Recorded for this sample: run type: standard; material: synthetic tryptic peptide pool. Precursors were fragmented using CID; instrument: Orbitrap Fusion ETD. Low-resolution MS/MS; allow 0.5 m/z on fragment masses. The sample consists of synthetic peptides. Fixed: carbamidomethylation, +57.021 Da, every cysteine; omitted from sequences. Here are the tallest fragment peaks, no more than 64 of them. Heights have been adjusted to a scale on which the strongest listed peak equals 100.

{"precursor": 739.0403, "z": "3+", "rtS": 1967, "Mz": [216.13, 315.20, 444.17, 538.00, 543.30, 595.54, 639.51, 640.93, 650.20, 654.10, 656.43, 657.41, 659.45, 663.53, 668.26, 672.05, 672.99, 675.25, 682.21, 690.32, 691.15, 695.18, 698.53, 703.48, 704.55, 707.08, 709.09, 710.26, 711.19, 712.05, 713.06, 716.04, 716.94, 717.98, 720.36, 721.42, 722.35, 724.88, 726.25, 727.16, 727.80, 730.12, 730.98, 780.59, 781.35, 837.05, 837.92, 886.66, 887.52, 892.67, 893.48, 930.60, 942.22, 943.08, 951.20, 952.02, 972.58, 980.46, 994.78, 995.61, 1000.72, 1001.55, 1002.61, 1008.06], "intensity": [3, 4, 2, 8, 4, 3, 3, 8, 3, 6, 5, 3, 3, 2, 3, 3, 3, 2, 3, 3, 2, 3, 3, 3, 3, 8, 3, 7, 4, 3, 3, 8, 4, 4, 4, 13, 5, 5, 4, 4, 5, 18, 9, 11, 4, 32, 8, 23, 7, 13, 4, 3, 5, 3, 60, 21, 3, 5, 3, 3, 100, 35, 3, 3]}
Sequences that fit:
1. SKVEVIELQDVECEERPR (confidence 0.99)
PTMs: only the fixed ones | Monoisotopic mass: 2214.0950 Da | Explained intensity: 46% | Measured neutral mass: 2214.099 Da | Specificity: one end was not made by the enzyme
Fragment ions: 216.13: b2 | 315.20: b3 | 444.17: b4 | 543.30: b5 | 656.43: b6 | 659.45: y10^2 | 780.59: y12^2 | 837.05: y13^2 | 886.66: y14^2 | 951.20: y15^2 | 972.58: b16^2 | 1000.72: y16^2